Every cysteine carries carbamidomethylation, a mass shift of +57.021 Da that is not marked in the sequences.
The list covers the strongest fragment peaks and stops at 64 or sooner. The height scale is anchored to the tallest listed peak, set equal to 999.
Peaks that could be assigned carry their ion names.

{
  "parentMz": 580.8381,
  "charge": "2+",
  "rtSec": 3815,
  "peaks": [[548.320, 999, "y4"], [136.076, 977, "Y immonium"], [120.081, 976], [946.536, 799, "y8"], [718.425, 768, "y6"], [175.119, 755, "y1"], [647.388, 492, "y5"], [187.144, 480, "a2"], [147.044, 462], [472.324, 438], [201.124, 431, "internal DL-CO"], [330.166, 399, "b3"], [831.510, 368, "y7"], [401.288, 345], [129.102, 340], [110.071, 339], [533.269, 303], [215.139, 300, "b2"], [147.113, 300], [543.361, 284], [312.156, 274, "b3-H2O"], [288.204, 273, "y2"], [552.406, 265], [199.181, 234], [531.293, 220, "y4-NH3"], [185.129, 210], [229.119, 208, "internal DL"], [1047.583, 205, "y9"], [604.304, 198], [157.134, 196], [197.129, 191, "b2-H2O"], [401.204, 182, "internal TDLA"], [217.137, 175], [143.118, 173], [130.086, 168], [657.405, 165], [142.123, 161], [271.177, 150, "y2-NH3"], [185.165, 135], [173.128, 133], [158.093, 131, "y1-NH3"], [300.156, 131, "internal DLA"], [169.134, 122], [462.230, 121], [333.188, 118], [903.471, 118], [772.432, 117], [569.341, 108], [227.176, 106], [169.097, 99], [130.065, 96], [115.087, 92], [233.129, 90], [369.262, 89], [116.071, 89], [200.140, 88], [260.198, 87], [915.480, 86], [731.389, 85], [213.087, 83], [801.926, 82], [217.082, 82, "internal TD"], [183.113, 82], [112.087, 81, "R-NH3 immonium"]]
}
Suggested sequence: LTDLAVPYLR
Reliability: 99%
Elemental formula: C54H89N13O15 | Monoisotopic mass: 1159.6601 Da | Mass error: +1.3 ppm | Residues whose order the peaks leave open: P7-Y8
Probable second peptide in the scan: ALLLSHFPHIGETANLAAEASR, 4+, precursor 580.31. Ions: b2 = 185.129; y3 = 333.188; y4 = 462.230; y5 = 533.269; y6 = 604.304

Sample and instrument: The proteins underwent trypsin digestion. Instrument: Orbitrap Exploris 480 (fragmentation by HCD).